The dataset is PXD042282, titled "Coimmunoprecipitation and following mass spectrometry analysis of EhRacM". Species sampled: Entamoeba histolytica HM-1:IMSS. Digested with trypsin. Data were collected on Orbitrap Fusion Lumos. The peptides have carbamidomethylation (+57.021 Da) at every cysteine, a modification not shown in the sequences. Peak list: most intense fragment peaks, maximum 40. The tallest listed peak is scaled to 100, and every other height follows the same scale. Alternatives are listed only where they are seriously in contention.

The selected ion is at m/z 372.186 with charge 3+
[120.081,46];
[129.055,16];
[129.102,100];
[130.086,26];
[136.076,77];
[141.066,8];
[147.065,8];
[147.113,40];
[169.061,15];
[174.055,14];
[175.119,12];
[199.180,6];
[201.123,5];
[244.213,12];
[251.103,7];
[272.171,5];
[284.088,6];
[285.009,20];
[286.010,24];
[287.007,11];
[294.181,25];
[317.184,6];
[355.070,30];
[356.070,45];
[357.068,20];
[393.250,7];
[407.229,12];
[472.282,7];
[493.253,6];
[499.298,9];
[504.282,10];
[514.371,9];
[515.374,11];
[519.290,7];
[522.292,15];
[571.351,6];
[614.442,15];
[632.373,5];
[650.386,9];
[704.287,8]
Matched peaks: imm. F (120.08) | y1-18 (129.10) | y1-17 (130.09) | imm. Y (136.08) | y1 (147.11) | b2-18 (169.06) | b3-18 (284.09) | y2 (294.18) | y5-17^2+ (317.18) | y3 (393.25) | y6^2+ (407.23) | y8^2+ (493.25) | y4-18 (504.28) | y4 (522.29) | y5-18 (632.37) | y5 (650.39) | b6-18 (704.29)
Possible sequences:
1. EGDYKEVFK, confident, 99%
Chemical formula: C51H75N11O17
Monoisotopic mass: 1113.5342 Da
Matched intensity: 57%
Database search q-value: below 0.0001
Residues whose order the peaks leave open: G2-D3